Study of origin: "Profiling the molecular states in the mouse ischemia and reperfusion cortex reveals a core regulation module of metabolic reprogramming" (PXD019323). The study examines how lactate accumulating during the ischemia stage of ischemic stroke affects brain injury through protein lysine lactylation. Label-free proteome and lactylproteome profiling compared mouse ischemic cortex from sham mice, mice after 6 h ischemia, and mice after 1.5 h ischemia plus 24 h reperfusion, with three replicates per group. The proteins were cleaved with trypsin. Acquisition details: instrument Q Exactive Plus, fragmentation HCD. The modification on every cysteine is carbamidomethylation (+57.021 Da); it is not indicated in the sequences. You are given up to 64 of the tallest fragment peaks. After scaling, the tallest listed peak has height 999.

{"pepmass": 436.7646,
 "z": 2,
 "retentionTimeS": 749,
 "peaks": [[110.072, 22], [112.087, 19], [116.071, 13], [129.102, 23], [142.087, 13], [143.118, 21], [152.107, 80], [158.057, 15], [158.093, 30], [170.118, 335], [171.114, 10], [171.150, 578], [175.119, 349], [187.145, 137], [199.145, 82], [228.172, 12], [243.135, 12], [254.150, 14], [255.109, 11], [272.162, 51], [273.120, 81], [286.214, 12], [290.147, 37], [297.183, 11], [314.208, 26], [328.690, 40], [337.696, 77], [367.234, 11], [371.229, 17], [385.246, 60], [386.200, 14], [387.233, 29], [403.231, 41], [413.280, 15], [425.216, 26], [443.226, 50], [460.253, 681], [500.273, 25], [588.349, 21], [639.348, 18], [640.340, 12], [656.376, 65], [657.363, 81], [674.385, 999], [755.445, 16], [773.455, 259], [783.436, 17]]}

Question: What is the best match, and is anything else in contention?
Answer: VVK[+86.0368]GLDR, good

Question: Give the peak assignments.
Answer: 112.087 [imm R-NH3]; 143.118 [int GL-CO]; 158.093 [y1-NH3+]; 171.114 [int GL]; 171.150 [a2+]; 175.119 [y1+]; 199.145 [b2+]; 272.162 [int K[+86.0368]G]; 273.120 [y2-NH3+]; 286.214 [int VK[+86.0368]-CO]; 290.147 [y2+]; 314.208 [int VK[+86.0368]]; 328.690 [y5-H2O++]; 337.696 [y5++]; 371.229 [int VK[+86.0368]G]; 385.246 [int K[+86.0368]GL]; 386.200 [y3-NH3+]; 387.233 [y6++]; 403.231 [y3+]; 413.280 [b3+]; 443.226 [y4-NH3+]; 460.253 [y4+]; 500.273 [int K[+86.0368]GLD]; 656.376 [y5-H2O+]; 657.363 [y5-NH3+]; 674.385 [y5+]; 755.445 [y6-H2O+]; 773.455 [y6+]

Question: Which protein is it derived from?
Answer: Synaptic vesicle glycoprotein 2A (Sv2a, Q9JIS5), residues 30 to 36.

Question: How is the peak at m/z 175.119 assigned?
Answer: Peak m/z 175.119 -> y1+: the last residue (R), charge 1+.

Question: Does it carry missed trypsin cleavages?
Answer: Zero.

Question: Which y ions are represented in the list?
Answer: y1, y2, y3, y4, y5 and y6.